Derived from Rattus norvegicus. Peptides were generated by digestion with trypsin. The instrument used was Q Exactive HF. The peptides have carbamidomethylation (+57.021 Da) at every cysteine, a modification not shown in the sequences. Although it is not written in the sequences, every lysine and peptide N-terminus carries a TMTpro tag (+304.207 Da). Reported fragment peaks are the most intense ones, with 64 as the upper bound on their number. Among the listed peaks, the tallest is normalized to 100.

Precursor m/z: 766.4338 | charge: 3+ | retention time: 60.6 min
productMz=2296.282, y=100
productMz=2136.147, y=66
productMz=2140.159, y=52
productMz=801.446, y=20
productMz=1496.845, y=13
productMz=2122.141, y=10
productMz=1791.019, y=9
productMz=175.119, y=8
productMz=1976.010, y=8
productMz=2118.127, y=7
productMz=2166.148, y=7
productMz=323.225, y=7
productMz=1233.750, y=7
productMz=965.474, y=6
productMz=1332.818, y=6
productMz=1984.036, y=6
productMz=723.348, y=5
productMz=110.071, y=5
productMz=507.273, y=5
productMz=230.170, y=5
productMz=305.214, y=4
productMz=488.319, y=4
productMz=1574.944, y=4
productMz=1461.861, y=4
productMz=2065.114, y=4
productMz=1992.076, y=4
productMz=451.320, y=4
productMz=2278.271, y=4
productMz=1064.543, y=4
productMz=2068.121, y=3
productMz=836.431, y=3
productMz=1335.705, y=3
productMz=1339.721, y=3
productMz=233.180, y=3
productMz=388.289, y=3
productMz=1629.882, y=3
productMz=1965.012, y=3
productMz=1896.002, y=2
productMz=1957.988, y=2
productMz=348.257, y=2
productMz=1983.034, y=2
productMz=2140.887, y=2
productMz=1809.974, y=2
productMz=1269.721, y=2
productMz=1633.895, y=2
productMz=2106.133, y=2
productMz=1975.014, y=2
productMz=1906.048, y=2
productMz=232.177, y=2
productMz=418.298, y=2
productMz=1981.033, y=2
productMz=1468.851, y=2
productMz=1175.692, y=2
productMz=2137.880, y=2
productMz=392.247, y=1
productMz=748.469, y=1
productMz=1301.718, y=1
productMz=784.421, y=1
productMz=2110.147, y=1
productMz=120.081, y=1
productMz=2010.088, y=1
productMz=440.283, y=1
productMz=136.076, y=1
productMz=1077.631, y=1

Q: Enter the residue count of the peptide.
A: The peptide is 15 residues long.

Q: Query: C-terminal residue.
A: R, arginine.

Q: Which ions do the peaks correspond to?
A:
* 175.119 = y1+
* 488.319 = y4+
* 801.446 = y7+
* 1233.750 = y8+
* 1332.818 = y9+
* 1461.861 = y10+
* 1574.944 = y11+
* 1791.019 = y13+
* 1906.048 = y14+
* 392.247 = b1+
* 507.273 = b2+
* 723.348 = b4+
* 836.431 = b5+
* 965.474 = b6+
* 1064.543 = b7+
* 1496.845 = b8+
* 1809.974 = b11+
* 2010.088 = b13+
* 784.421 = y7-NH3+
* 1992.076 = b13-H2O+
* 2106.133 = b14-NH3+
* 1468.851 = a8+
* 305.214 = intact tag

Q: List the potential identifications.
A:
1. SDSELEVKPSESLLR | firm, 99%

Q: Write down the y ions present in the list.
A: y1, y4, y7, y8, y9, y10, y11, y13 and y14.

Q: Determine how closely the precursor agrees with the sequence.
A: By calculation the m/z is 766.4330, which means an error of +1.1 ppm.